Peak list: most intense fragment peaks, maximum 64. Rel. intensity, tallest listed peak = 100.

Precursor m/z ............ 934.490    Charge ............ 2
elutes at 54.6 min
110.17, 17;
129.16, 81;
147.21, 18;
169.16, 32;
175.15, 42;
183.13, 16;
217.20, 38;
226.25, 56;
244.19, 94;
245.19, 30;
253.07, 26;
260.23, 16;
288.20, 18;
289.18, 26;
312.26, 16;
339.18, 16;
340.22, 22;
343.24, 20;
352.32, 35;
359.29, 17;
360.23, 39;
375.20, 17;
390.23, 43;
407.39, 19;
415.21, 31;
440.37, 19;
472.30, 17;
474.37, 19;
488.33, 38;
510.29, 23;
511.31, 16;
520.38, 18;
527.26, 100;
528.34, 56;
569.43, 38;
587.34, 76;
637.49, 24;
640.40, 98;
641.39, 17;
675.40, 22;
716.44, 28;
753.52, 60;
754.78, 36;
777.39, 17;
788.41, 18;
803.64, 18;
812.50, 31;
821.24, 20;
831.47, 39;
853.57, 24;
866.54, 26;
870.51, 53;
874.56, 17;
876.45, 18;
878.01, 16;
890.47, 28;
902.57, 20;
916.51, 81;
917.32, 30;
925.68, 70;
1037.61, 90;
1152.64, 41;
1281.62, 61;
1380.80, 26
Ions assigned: 175.15 -> y1 +R, 289.18 -> y2 +N, 390.23 -> y3 +T, 527.26 -> y4 +H, 640.40 -> y5 +L, 753.52 -> y6 +I, 866.54 -> y7 +I, 1037.61 -> y9 +GN, 1152.64 -> y10 +N(deam), 1281.62 -> y11 +E, 1380.80 -> y12 +V, 812.50 -> y14++ +DK, 878.01 -> y15++ +M, 360.23 -> b3 +LMD, 488.33 -> b4 +K, 587.34 -> b5 +V, 716.44 -> b6 +E, 831.47 -> b7 +N(deam), 803.64 -> y14-H2O++, 569.43 -> b5-H2O, 217.20 -> a2, 510.29 -> y4-NH3 or y9-H2O++, 925.68 -> precursor-H2O++, 110.17 -> immonium H
Rank 1: LMDKVEN(deam)GNIILHTNR
Certainty: 0.99
Close rivals: nothing close
Calculated monoisotopic mass: 1866.9622 Da; Intensity explained: 48%; Bonds covered: 14 of 15; Observed mass: 1866.965 Da

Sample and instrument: The biological source of the sample is Salmonella phage SPN3US. Recorded for this sample: material: cells; medium: M9CA medium with glucose. Proteins were cut into peptides with trypsin. Spectra from Orbitrap Fusion Lumos. Expect fragment mass errors of up to 0.5 m/z.